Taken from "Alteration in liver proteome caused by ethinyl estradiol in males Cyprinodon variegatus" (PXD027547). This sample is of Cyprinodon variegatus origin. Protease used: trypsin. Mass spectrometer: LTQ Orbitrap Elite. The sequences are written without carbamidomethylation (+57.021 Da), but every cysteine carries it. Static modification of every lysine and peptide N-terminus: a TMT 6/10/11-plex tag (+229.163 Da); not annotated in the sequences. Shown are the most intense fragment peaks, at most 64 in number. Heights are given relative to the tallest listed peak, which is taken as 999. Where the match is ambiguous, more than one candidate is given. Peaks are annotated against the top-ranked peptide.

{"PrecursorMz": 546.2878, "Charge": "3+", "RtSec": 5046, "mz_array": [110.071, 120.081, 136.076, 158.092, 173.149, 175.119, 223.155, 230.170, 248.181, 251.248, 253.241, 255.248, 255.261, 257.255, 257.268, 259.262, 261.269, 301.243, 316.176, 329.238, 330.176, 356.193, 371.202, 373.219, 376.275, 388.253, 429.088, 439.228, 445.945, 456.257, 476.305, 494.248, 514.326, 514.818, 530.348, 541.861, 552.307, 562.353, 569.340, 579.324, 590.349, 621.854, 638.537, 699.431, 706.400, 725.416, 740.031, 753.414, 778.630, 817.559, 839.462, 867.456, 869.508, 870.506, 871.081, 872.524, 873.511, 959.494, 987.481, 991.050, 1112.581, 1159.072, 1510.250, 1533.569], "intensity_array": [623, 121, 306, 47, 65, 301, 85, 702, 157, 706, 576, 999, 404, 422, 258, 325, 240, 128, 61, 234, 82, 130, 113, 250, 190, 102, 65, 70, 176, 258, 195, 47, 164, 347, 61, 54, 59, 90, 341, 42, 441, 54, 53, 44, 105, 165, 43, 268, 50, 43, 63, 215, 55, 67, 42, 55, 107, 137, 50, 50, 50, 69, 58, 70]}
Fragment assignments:
175.12 → y1 +R
373.22 → y3 +PT
329.24 → b1 +V
476.31 → b2 +F
590.35 → b3 +N
753.41 → b4 +Y
867.46 → b5 +N
158.09 → y1-NH3
356.19 → y3-NH3
456.26 → y4-CH4SO
569.34 → y5-CH4SO
706.40 → y6-CH4SO
987.48 → b6-NH3
494.25 → b6-NH3(2+)
301.24 → a1
562.35 → a3
725.42 → a4
839.46 → a5
110.07 → imm(H)
120.08 → imm(F)
136.08 → imm(Y)
230.17 → tag ion
Call: VFNYNHLM(ox)PTR (0.99)
Molecular formula: C71[13C]4H114N19[15N]O19S
Monoisotopic mass: 1635.8394 Da
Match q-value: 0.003
Taxon: Cyprinodon variegatus
Precursor neutral mass: 1635.842 Da